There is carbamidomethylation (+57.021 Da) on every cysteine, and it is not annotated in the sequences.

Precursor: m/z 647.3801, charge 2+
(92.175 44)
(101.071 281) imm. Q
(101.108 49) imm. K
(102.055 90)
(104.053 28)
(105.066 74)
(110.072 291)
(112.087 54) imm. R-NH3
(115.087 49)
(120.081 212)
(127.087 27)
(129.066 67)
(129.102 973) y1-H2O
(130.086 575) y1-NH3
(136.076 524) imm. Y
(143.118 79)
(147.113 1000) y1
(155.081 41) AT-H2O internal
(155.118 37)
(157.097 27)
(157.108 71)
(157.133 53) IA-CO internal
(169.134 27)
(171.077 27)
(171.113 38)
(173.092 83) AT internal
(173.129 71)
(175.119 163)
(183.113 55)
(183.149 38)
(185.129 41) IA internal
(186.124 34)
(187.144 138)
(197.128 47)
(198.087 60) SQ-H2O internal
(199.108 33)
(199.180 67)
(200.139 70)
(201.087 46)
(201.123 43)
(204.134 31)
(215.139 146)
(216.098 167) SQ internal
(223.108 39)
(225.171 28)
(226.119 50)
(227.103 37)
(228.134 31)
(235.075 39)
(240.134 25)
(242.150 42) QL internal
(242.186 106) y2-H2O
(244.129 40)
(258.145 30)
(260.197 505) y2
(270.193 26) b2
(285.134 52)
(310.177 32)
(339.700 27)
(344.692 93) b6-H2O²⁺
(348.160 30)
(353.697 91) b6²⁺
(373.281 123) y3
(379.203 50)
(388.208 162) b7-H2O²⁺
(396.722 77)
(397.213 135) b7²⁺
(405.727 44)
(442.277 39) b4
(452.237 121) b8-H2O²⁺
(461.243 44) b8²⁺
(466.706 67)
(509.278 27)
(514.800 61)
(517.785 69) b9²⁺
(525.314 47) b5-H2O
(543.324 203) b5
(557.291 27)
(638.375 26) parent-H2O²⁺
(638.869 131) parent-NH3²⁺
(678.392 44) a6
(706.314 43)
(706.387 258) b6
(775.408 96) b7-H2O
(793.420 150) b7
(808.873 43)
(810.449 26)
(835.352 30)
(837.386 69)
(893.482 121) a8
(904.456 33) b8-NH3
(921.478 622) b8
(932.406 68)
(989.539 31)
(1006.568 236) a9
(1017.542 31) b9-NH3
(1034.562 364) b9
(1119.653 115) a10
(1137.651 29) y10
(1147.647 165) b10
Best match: RIATTYSQLLK
Certainty: high, 99%
PTMs: none
Calculated mass: 1292.7452 Da
Mass error: +0.3 ppm
Share of listed intensity explained: 71%
Protein match: ATP phosphoribosyltransferase (hisG, B6EJ87)
Species: Aliivibrio salmonicida
Measured neutral mass: 1292.746 Da

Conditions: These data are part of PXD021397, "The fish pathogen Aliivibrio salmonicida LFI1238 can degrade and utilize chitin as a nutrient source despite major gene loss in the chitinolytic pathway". Organism of origin: Aliivibrio salmonicida LFI1238. Recorded for this sample: strain: LFI1238; medium: minimal medium with 1% beta-chitin as sole carbon source; time: mid-exponential phase. The digestion used trypsin. Instrument: Q Exactive, HCD.